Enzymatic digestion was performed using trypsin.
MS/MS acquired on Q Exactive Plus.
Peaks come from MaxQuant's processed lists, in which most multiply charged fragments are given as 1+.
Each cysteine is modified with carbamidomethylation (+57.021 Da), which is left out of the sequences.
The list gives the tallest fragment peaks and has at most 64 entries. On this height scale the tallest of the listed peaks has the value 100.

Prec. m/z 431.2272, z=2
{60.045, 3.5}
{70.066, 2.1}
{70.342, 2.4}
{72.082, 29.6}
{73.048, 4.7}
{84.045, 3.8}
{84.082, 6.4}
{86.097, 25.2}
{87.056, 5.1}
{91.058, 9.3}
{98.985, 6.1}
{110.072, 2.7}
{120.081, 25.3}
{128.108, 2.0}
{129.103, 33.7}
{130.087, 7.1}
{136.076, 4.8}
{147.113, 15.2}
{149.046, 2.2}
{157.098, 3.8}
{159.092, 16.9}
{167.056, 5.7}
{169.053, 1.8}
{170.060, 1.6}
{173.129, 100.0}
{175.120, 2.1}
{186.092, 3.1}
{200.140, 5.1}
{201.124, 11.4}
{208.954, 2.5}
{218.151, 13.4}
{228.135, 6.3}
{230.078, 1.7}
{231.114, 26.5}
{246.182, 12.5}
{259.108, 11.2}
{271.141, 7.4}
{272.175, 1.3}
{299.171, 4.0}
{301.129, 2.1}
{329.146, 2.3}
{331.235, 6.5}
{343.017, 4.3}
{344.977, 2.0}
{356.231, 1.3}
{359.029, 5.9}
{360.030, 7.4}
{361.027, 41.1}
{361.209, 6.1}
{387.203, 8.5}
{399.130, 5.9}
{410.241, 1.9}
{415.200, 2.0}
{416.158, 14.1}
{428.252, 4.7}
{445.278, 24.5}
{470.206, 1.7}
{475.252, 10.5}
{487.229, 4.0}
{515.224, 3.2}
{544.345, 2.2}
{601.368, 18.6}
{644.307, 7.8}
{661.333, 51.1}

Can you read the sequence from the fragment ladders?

The precursor ion at m/z 431.2272 carries charge 2+, so its neutral mass is 860.440 Da.

Here is the y series, read from the C-terminus and starting from water plus a proton (19.018):
y1 147.113: +128.095 = K
y2 246.182: +99.069 = V
y3 361.209: +115.027 = D
y4 475.252: +114.043 = N
y5 661.333: +186.081 = W
Subtracting the last y ion from MH+: 200.11 = perhaps L/I + S, or T + V (order unknown)

b series read N-terminus first; origin at a proton (1.007):
b2 201.124: +200.117 = perhaps L/I + S, or T + V (order unknown)
b3 387.203: +186.079 = W

The steps fix <200.117>WNDVK, where a mass stands for residues that they leave open.

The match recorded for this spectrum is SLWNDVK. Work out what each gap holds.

200.117 = SL (calculated 200.116)
The peptide's calculated mass is 860.439 Da.

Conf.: near certain
Marked peaks: 60.045 a1; 72.082 Imm-V; 84.082 Imm-K-NH3; 86.097 Imm-L/I; 87.056 Imm-N; 129.103 y1-H2O; 130.087 y1-NH3; 147.113 y1; 159.092 Imm-W; 173.129 a2; 201.124 b2; 230.078 ND internal; 246.182 y2; 301.129 WN internal; 329.146 NDV internal; 361.209 y3; 387.203 b3; 416.158 WND internal; 475.252 y4; 515.224 WNDV internal; 644.307 y5-NH3; 661.333 y5